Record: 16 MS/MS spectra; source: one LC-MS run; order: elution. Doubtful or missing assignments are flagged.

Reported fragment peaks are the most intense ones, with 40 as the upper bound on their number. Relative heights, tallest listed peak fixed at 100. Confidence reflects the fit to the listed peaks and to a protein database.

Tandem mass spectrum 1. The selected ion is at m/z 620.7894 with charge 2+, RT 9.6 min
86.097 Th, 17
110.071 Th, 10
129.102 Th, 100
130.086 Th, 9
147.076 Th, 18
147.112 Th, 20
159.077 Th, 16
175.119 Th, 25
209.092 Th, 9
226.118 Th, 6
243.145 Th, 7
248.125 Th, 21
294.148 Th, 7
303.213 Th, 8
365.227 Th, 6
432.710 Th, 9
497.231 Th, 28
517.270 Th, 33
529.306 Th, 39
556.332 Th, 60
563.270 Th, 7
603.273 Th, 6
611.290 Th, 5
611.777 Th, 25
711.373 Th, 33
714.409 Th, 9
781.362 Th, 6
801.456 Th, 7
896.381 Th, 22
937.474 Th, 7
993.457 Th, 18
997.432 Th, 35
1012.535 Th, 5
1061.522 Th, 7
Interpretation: NKTDNFNSSGR isolated at M+1
Certainty: 99%
Close rivals: n/a
Calculated monoisotopic mass: 1238.5640 Da
Share of listed intensity explained: 22%
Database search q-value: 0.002
Protein: Nipped-B protein (A0A7M7IPF8)
Position in protein: 798-808
Species: Nasonia vitripennis
Measured neutral mass: 1239.564 Da (M+1 peak)
Order taken from the database: N5-G10
Peaks accounted for:
175.119	y1+
226.118	b2-NH3+
243.145	b2+
563.270	y10++
611.290	parent-H2O++
611.777	parent-NH3++
781.362	y7+
896.381	y8+
997.432	y9+

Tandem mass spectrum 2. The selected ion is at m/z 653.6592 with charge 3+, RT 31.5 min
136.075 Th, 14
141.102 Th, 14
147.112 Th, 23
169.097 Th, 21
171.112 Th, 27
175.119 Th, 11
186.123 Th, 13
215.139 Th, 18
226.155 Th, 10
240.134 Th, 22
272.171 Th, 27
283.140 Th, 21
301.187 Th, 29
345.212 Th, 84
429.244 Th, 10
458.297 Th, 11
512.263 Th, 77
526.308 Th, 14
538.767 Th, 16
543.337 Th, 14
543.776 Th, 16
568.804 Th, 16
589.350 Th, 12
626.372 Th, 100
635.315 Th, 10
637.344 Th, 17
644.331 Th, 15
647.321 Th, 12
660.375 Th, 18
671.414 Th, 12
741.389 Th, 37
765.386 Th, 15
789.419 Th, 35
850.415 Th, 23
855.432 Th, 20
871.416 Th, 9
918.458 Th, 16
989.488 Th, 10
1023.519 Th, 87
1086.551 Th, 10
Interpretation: EKDEGPKSPAEEAMIPTK isolated at M+2
Certainty: 99%
Close rivals: n/a
Calculated monoisotopic mass: 1955.9510 Da
Share of listed intensity explained: 30%
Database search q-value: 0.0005
Measured neutral mass: 1957.956 Da (M+2 peak)
Order taken from the database: E1-K2, D3-S8, A13-M14, P16-T17
Peaks accounted for:
147.112	y1+
240.134	b2-H2O+
345.212	y3+
458.297	y4+
543.776	y10++
647.321	parent-NH3+++
660.375	y6+
789.419	y7+
850.415	y16++
871.416	b8+
918.458	y8+
989.488	y9+
1086.551	y10+

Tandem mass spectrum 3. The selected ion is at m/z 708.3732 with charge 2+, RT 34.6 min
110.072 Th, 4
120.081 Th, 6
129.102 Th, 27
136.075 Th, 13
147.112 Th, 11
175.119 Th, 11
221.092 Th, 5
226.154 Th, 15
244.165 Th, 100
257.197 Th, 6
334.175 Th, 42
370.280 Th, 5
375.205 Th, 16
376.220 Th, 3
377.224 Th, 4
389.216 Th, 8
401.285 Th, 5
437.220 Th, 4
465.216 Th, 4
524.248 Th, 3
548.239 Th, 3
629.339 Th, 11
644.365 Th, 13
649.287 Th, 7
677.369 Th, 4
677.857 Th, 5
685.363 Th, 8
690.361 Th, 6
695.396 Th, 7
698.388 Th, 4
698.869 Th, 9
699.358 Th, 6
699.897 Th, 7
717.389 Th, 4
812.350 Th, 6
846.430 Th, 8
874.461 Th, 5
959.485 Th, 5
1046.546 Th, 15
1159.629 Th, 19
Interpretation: QAQNVQQAMLQR isolated at M+1
Certainty: 35%
Close rivals: n/a
Measured neutral mass: 1414.732 Da (M+1 peak)
Peaks accounted for:
175.119	y1+
524.248	b5-NH3+
698.869	parent-H2O++
699.358	parent-NH3++
874.461	y7+

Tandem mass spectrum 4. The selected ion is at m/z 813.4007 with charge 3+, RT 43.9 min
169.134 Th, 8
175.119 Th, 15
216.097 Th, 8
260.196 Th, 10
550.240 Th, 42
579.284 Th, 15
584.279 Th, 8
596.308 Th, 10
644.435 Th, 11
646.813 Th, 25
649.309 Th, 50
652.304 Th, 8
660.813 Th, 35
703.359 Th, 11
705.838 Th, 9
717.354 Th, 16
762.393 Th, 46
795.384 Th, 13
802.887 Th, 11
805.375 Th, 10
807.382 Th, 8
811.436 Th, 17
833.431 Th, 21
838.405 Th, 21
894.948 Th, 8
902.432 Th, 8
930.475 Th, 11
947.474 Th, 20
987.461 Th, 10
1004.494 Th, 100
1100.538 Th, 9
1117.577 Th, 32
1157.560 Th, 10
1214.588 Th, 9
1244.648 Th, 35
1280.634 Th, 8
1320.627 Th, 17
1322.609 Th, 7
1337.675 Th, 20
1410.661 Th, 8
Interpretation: KRPVC[+57.0215]TC[+57.0215]PTGYIGNALVSC[+57.0215]QR isolated at M+1
Certainty: 99%
Close rivals: n/a
Calculated monoisotopic mass: 2436.1824 Da
Share of listed intensity explained: 71%
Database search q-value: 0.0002
Measured neutral mass: 2437.180 Da (M+1 peak)
Order taken from the database: K1-C7, P8-T9, S18-Q20
Peaks accounted for:
175.119	y1+
550.240	y4+
579.284	b10++
649.309	y5+
652.304	b11-NH3++
660.813	b11++
717.354	b12++
762.393	y6+
802.887	b14++
833.431	y7+
838.405	b15++
894.948	b16++
902.432	b7+
947.474	y8+
987.461	y9-NH3+
1004.494	y9+
1100.538	b9+
1117.577	y10+
1157.560	b10+
1280.634	y11+
1320.627	b11+
1337.675	y12+

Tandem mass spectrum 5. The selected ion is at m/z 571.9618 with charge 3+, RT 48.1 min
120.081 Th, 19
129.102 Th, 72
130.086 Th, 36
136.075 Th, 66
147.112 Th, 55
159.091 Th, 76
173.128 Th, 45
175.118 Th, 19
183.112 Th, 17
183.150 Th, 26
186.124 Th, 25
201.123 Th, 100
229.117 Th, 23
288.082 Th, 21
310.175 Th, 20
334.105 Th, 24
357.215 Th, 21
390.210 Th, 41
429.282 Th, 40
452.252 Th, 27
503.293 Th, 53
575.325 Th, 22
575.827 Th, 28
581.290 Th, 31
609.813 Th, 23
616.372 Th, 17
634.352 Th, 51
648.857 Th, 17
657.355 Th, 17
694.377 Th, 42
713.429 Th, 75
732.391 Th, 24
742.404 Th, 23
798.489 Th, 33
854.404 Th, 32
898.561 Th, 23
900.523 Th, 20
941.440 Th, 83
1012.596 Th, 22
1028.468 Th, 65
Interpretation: DGDLNHRPTIVWYK
Certainty: 90%
Close rivals: MSDLPDASVLQQPGKK, 5%
More than one peptide fits the precursor and some of the fragments.
Calculated monoisotopic mass: 1712.8635 Da
Share of listed intensity explained: 26%
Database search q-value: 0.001
Protein: Protein turtle (100119544, A0A7M7G8B8)
Position in protein: 372-385
Species: Nasonia vitripennis
Measured neutral mass: 1712.864 Da
Order taken from the database: D1-D3, N5-V11
Peaks accounted for, assuming the first:
129.102	y1-H2O+
130.086	y1-NH3+
136.075	imm(Y)
147.112	y1+
159.091	imm(W)
288.082	b3+
310.175	y2+
609.813	b11++
657.355	y10++

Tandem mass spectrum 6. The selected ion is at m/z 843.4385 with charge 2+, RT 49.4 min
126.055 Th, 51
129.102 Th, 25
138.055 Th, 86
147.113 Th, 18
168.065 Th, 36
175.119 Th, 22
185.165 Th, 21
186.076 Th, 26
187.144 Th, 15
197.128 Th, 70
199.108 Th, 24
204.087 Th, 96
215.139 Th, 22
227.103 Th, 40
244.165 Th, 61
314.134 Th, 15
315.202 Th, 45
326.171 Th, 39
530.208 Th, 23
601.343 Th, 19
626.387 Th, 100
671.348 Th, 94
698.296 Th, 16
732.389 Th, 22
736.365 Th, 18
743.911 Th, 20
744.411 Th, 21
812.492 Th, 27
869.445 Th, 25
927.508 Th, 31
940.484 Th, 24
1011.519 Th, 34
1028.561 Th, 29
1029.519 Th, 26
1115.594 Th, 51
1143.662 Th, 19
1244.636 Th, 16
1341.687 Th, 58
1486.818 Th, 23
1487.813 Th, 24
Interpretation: LTEPESTDSVPTIAPK isolated at M+1
Certainty: 90%
Close rivals: n/a
Calculated monoisotopic mass: 1683.8567 Da
Share of listed intensity explained: 56%
Measured neutral mass: 1684.862 Da (M+1 peak)
Order taken from the database: L1-T2, S9-V10, P11-I13
Peaks accounted for:
129.102	y1-H2O+
147.113	y1+
187.144	a2+
197.128	b2-H2O+
199.108	internal-PT
215.139	b2+
227.103	internal-EP
244.165	y2+
314.134	internal-PES
315.202	y3+
326.171	b3-H2O+
530.208	internal-PESTD
626.387	y6+
671.348	y13++
812.492	y8+
927.508	y9+
1028.561	y10+
1115.594	y11+
1244.636	y12+
1341.687	y13+

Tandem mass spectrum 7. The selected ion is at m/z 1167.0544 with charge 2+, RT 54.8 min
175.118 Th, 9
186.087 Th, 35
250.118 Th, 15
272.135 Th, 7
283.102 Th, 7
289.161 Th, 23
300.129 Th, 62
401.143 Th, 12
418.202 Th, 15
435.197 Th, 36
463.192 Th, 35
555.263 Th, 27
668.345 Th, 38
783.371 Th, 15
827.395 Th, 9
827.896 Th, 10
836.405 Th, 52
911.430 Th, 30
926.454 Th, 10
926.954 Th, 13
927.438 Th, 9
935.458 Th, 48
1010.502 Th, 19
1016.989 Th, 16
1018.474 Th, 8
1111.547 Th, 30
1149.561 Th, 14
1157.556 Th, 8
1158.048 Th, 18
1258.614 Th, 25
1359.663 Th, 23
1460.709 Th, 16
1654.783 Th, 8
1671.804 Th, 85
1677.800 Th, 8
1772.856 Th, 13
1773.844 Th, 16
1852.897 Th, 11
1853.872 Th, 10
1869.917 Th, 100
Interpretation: ANNYPTPNTTFTVQDLHEGGR isolated at M+1
Certainty: 99%
Close rivals: n/a
Calculated monoisotopic mass: 2331.0880 Da
Share of listed intensity explained: 88%
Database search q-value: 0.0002
Measured neutral mass: 2332.094 Da (M+1 peak)
Order taken from the database: A1-N2, P7-N8
Peaks accounted for:
175.118	y1+
186.087	b2+
272.135	a3+
283.102	b3-NH3+
289.161	y3+
300.129	b3+
418.202	y4+
435.197	a4+
463.192	b4+
555.263	y5+
668.345	y6+
783.371	y7+
827.395	y15-H2O++
827.896	y15-NH3++
836.405	y15++
911.430	y8+
926.454	y17-H2O++
926.954	y17-H2O++ isotope
935.458	y17++
1010.502	y9+
1016.989	y18++
1111.547	y10+
1258.614	y11+
1359.663	y12+
1460.709	y13+
1654.783	y15-NH3+
1671.804	y15+
1772.856	y16+
1773.844	y16+ isotope
1869.917	y17+

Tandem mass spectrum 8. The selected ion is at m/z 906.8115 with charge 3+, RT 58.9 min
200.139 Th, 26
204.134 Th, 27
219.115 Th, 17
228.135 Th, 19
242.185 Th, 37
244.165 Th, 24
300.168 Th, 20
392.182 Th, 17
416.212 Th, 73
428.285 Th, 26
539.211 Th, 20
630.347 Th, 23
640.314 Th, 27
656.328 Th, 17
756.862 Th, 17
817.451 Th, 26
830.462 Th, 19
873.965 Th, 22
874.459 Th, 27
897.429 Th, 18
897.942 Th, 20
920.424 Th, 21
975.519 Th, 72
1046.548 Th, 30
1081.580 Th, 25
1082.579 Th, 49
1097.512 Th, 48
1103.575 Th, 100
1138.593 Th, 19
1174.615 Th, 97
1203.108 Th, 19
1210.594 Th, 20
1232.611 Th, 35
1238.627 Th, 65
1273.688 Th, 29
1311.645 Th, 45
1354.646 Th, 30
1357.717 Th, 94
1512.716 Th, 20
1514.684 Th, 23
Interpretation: LKAEYEADLQAKPSTEITVTLPDGK isolated at M+1
Certainty: 90%
Close rivals: n/a
Calculated monoisotopic mass: 2716.4171 Da
Share of listed intensity explained: 32%
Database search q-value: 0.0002
Measured neutral mass: 2717.413 Da (M+1 peak)
Order taken from the database: L1-K2, Y5-D8, L9-A11, P13-I17, T18-V19, T20-L21, P22-D23, G24-K25
Peaks accounted for:
204.134	y2+
242.185	b2+
416.212	y4+
630.347	y6+
830.462	y8+
920.424	b8+
1138.593	y21++
1203.108	y22++
1232.611	b11+
1238.627	y23++
1357.717	y13+

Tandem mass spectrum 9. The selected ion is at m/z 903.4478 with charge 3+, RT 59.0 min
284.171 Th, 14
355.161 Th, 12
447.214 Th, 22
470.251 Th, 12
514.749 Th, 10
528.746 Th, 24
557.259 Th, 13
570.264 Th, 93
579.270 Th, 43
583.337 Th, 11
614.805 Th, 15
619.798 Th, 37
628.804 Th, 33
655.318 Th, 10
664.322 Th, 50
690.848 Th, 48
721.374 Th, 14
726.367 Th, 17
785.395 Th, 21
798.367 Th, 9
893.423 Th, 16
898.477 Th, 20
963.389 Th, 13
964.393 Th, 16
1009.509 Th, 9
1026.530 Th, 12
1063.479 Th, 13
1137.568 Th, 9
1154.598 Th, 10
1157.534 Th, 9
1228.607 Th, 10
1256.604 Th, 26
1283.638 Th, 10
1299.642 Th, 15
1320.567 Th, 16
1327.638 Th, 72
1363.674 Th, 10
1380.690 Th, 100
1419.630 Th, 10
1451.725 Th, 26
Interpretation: DRLQAHGDYTVAPEQQLSDIWHK isolated at M+1
Certainty: 99%
Close rivals: n/a
Calculated monoisotopic mass: 2706.3150 Da
Share of listed intensity explained: 88%
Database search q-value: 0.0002
Measured neutral mass: 2707.322 Da (M+1 peak)
Order taken from the database: D1-H6, G7-D8, S18-D19, H22-K23
Peaks accounted for:
284.171	y2+
355.161	internal-PEQ
447.214	b8++
470.251	y3+
528.746	b9++
570.264	b10-H2O++
579.270	b10++
583.337	y4+
619.798	b11-H2O++
628.804	b11++
655.318	b12-H2O++
664.322	b12++
690.848	y11++
721.374	b6+
726.367	y12++
785.395	y6+
893.423	b8+
898.477	y7+
1009.509	y8-NH3+
1026.530	y8+
1137.568	y9-NH3+
1154.598	y9+
1157.534	b10+
1228.607	a11+
1256.604	b11+
1283.638	y10+
1299.642	a12+
1327.638	b12+
1363.674	y11-NH3+
1380.690	y11+
1451.725	y12+

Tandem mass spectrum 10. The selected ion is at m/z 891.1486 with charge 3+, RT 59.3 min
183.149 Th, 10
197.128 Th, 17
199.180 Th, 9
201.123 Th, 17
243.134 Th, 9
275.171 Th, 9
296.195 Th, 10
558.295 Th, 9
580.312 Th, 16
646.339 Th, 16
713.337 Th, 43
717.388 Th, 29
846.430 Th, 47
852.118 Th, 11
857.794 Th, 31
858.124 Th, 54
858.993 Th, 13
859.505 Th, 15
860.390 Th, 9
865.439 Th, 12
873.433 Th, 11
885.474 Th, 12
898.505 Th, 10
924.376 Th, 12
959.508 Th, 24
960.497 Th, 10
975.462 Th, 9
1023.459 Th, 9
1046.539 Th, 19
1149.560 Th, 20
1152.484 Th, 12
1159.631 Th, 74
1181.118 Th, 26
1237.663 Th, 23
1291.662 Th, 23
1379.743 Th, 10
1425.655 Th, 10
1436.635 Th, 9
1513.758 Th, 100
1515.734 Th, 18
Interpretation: VPLSETIRPIC[+57.0215]LPSNKENLYAGAK isolated at M+1
Certainty: 60%
Close rivals: n/a
Measured neutral mass: 2670.424 Da (M+1 peak)
Peaks accounted for:
197.128	b2+
201.123	y2-NH3+
275.171	y3+
646.339	y12++
857.794	y23+++
858.124	y23+++ isotope
865.439	y8+
959.508	b17-NH3++
1181.118	y21++
1237.663	y22++
1291.662	y12+

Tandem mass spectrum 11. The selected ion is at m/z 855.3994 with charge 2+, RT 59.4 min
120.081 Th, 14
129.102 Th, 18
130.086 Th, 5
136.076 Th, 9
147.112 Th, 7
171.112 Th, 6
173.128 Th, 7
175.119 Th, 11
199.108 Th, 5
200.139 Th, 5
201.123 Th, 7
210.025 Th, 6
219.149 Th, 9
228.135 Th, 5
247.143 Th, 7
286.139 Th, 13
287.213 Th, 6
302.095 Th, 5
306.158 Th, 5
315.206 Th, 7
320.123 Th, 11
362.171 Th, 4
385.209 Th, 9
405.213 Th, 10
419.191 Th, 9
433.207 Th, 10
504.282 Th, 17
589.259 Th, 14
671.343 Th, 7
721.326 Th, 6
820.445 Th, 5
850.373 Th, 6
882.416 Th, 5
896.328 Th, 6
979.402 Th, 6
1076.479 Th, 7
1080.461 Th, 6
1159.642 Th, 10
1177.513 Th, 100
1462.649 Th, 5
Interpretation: VFDGLPTEESAQEMR isolated at M+1
Certainty: 99%
Close rivals: n/a
Calculated monoisotopic mass: 1707.7774 Da
Share of listed intensity explained: 61%
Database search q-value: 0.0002
Measured neutral mass: 1708.784 Da (M+1 peak)
Order taken from the database: V1-F2, S10-E13
Peaks accounted for:
120.081	imm(F)
171.112	internal-GL
175.119	y1+
199.108	internal-PT
219.149	a2+
247.143	b2+
286.139	internal-DGL
306.158	y2+
320.123	internal-FDG
362.171	b3+
419.191	b4+
433.207	internal-FDGL
589.259	y10++
721.326	y6+
850.373	y7+
979.402	y8+
1080.461	y9+
1177.513	y10+
1462.649	y13+

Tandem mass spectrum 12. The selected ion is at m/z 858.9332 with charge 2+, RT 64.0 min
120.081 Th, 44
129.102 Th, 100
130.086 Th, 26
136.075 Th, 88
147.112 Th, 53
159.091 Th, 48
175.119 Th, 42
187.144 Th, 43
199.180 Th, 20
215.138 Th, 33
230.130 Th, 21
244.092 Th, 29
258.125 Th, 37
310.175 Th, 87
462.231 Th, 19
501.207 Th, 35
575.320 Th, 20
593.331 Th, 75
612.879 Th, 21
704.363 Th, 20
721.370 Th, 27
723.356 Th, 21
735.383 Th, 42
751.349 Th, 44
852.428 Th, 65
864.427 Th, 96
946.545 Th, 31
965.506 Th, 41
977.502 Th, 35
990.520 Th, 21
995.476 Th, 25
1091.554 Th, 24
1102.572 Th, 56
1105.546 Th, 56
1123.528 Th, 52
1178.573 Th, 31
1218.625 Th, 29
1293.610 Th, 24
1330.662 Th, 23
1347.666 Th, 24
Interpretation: AWQDLHIMQPSVYK isolated at M+1
Certainty: 99%
Close rivals: n/a
Calculated monoisotopic mass: 1714.8501 Da
Share of listed intensity explained: 67%
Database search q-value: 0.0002
Measured neutral mass: 1715.852 Da (M+1 peak)
Order taken from the database: A1-W2, P10-V12
Peaks accounted for:
129.102	y1-H2O+
130.086	y1-NH3+
136.075	imm(Y)
147.112	y1+
159.091	imm(W)
230.130	a2+
244.092	internal-QD
258.125	b2+
310.175	y2+
501.207	b4+
575.320	y5-H2O+
593.331	y5+
704.363	y6-NH3+
721.370	y12-NH3++
723.356	a6+
751.349	b6+
852.428	y7+
864.427	b7+
965.506	y8+
995.476	b8+
1102.572	y9+
1123.528	b9+
1330.662	y11+

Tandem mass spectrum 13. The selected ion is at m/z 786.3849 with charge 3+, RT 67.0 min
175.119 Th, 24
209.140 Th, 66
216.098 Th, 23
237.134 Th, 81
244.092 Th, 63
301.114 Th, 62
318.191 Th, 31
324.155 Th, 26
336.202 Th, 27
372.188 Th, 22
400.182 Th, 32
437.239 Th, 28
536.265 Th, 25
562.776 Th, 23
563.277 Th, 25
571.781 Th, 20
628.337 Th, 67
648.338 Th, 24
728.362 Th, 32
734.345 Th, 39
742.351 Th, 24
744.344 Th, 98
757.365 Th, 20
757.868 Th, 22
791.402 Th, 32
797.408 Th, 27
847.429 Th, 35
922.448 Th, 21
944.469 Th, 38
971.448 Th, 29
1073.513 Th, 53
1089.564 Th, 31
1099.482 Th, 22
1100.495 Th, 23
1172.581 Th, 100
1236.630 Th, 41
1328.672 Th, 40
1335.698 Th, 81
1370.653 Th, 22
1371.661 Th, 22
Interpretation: KGTFQGDIHSALEEVNFGYN[+0.9840]K isolated at M+2
Certainty: 45%
Close rivals: KGTFQGDIHSALEEVN[+0.9840]FGYNK isolated at M+2, 30%; KGTFQGDIHSALEEVNFGYNK isolated at M+3, 15%
The extra dalton could be deamidation or an isotope peak.
Measured neutral mass: 2356.133 Da (M+2 peak)
Peaks accounted for, assuming the first:
301.114	internal-QGD
536.265	b10++
562.776	b11-H2O++
563.277	b11-NH3++
571.781	b11++
628.337	b12++
734.345	b7+
757.365	b14++
757.868	b14++ isotope
847.429	b8+
971.448	y8+
1100.495	y9+
1371.661	y12+

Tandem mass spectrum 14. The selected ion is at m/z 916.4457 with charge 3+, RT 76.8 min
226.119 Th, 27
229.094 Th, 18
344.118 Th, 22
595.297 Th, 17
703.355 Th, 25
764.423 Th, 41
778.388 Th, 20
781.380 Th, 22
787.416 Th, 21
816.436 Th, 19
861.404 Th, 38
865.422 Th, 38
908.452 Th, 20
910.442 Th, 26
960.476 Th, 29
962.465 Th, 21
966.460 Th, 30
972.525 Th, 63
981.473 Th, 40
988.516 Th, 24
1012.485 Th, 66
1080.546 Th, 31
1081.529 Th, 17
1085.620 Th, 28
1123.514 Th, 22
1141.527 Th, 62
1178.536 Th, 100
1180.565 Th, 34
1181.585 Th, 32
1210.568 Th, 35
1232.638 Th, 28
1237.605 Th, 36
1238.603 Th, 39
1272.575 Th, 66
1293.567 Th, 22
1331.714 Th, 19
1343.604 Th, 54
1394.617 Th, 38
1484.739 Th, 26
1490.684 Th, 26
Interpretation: YYLYHALSWPQLSYVAEDEKNR isolated at M+2
Certainty: 40%
Close rivals: YYLYHALSWPQ[+0.9840]LSYVAEDEKNR isolated at M+1, 20%
The extra dalton could be deamidation or an isotope peak.
Measured neutral mass: 2746.315 Da (M+2 peak)
Peaks accounted for, assuming the first:
861.404	y7+
960.476	y8+
1210.568	y10+

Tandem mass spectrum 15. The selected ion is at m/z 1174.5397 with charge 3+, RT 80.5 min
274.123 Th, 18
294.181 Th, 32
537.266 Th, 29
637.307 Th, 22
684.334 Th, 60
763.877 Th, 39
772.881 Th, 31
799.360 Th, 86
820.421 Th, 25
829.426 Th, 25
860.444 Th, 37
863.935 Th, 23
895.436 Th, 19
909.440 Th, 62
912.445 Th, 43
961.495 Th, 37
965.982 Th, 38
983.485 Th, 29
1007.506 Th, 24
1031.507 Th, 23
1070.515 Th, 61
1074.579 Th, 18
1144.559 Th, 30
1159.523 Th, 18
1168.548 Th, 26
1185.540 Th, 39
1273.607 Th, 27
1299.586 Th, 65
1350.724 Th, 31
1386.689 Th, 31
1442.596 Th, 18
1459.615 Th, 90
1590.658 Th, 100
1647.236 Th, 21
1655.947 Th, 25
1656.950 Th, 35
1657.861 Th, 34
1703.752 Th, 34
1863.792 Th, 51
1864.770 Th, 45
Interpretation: VKGSEYETLHELGTIC[+57.0215]IMC[+57.0215]NDSAIDFNEFK isolated at M+1
Certainty: 99%
Close rivals: n/a
Calculated monoisotopic mass: 3519.5996 Da
Share of listed intensity explained: 76%
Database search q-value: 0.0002
Protein: Calcium-transporting ATPase (100113791, A0A7M7T782)
Position in protein: 402-431
Species: Nasonia vitripennis
Measured neutral mass: 3520.597 Da (M+1 peak)
Order taken from the database: V1-K2, G3-L9, G13-T14, N27-E28, F29-K30
Peaks accounted for:
274.123	internal-IC[+57.0215]
294.181	y2+
537.266	y4+
637.307	b11++
684.334	y5+
763.877	b14-H2O++
772.881	b14++
799.360	y6+
820.421	b15-H2O++
829.426	b15++
909.440	b16++
912.445	y7+
965.982	b17++
983.485	y8+
1007.506	b9+
1031.507	b18++
1070.515	y9+
1144.559	b10+
1159.523	b20-H2O++
1168.548	b20++
1185.540	y10+
1273.607	b11+
1299.586	y11+
1386.689	b12+
1442.596	y12-NH3+
1459.615	y12+
1590.658	y13+
1647.236	y28++
1703.752	y14+

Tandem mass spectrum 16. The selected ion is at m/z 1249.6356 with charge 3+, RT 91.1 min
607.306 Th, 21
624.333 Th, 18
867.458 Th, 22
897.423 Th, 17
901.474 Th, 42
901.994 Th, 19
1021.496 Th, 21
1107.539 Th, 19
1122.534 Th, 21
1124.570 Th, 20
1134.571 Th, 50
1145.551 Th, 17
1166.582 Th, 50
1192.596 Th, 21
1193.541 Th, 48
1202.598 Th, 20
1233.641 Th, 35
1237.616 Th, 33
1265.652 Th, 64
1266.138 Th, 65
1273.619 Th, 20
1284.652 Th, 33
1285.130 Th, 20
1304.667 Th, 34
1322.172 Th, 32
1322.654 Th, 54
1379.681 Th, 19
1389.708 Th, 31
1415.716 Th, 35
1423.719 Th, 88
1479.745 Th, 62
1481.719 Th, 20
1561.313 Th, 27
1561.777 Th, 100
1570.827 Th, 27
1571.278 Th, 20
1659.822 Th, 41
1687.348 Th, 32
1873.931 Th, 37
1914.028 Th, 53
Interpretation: VVDNPVYLSDLGAALTGADAQ[+0.9840]ELQAVLEEMDITKR isolated at M+1
Certainty: 45%
Close rivals: VVDNPVYLSDLGAALTGADAQELQ[+0.9840]AVLEEMDITKR isolated at M+1, 25%; VVDNPVYLSDLGAALTGADAQELQAVLEEMDITKR isolated at M+2, 10%; VVDN[+0.9840]PVYLSDLGAALTGADAQELQAVLEEMDITKR isolated at M+1, 5%
The extra dalton could be deamidation or an isotope peak.
Measured neutral mass: 3745.885 Da (M+1 peak)
Peaks accounted for, assuming the first:
607.306	b6-NH3+
624.333	b6+
1021.496	y8+
1134.571	y9+
1166.582	y21++
1233.641	y10+
1237.616	y23++
1266.138	y24++
1304.667	y11+
1322.654	y25++
1415.716	y12-NH3+
1423.719	y27++
1561.777	y29++
1659.822	y31++

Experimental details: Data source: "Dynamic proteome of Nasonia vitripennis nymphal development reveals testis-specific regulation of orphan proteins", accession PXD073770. The origin of the sample is Nasonia vitripennis. Cleavage enzyme: trypsin. Tandem mass spectra were obtained on Q Exactive HF.